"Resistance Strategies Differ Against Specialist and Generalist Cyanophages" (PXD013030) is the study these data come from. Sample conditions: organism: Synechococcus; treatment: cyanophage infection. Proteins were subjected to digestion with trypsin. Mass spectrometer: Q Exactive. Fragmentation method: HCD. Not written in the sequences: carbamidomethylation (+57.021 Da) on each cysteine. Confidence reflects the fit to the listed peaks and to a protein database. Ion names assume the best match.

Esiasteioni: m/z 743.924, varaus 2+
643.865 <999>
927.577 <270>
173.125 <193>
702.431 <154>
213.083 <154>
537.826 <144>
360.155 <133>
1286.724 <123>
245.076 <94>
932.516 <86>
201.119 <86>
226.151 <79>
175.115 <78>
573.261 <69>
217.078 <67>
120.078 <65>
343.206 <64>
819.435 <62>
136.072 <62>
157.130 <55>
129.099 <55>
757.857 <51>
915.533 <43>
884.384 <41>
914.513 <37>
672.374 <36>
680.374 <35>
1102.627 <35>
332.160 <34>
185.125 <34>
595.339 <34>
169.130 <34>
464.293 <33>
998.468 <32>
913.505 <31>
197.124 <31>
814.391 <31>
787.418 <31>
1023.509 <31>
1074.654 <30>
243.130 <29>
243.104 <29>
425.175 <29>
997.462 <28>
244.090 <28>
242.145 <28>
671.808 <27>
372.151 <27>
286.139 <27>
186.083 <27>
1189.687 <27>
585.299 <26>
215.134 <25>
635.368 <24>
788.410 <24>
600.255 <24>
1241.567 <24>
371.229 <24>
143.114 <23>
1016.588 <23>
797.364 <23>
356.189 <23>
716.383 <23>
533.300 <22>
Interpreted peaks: 702.431 (y6); 927.577 (y8); 464.293 (y8^2); 1074.654 (y9); 537.826 (y9^2); 595.339 (y10^2); 1286.724 (y11); 643.865 (y11^2); 343.206 (y6-NH3^2); 360.155 (int PDF); 585.299 (int PDFPK)
Match: SIPDFPKPGILFR
ID confidence: highly likely
Close rivals: none
Mods: none
Chemical formula: C72H111N17O17
Monoisotopic mass: 1485.8344 Da
Share of listed intensity explained: 46%
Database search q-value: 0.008
Order taken from the database: S1-I2, P6-K7, P8-R13